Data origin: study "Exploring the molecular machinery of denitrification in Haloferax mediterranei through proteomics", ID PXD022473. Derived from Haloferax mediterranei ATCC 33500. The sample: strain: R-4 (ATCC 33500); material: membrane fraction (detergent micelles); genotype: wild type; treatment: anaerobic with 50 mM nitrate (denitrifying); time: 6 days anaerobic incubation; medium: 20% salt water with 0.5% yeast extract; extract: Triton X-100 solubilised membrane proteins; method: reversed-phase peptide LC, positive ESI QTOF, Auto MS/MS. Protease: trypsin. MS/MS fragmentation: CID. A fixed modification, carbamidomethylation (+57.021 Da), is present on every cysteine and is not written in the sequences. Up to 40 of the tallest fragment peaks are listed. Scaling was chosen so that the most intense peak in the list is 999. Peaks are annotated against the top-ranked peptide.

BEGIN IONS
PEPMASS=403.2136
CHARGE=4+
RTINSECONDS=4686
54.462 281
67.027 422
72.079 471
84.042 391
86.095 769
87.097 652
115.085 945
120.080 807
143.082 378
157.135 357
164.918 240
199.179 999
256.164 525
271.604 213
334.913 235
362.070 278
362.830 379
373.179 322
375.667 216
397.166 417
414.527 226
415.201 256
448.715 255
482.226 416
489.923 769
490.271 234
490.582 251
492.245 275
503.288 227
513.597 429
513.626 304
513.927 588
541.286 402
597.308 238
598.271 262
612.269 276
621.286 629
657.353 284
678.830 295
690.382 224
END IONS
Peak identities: none
Match: none found
Measured neutral mass: 1608.825 Da